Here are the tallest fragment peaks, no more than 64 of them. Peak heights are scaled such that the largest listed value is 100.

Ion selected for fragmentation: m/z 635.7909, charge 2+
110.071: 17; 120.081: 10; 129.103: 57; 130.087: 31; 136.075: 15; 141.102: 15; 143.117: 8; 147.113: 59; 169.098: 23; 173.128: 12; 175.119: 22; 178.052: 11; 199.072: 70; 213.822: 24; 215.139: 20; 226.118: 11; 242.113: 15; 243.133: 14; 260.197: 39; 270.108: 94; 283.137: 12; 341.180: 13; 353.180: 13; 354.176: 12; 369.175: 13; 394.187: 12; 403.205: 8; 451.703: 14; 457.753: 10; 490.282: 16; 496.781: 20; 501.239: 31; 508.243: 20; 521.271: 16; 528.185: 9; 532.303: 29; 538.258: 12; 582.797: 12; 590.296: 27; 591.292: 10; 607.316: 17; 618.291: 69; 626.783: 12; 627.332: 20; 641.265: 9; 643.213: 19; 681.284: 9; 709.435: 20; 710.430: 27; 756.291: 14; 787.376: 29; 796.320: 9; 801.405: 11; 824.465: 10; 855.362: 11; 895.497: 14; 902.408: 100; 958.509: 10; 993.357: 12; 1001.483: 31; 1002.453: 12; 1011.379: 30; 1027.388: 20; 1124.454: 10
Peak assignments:
110.07	H immonium
129.10	y1-H2O
130.09	y1-NH3
147.11	y1
199.07	b2
215.14	internal-EI-CO
242.11	a3
243.13	internal-EI
260.20	y2
270.11	b3
341.18	a4
369.18	b4
394.19	y6^2+
451.70	y7^2+
490.28	y4
501.24	y8^2+
528.19	internal-C[Carbamidomethyl]HTE
626.78	precursor-H2O^2+
787.38	y6
902.41	y7
993.36	b9-H2O
1001.48	y8
1011.38	b9
1124.45	b10
Candidates, best first:
* TN[Ammonia-loss]AVDC[Carbamidomethyl]HTEIK - leaning

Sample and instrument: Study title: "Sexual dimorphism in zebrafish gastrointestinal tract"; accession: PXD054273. Organism: Danio rerio. Recorded for this sample: material: gastrointestinal tract. Protease: trypsin. Acquisition: HCD on Q Exactive HF.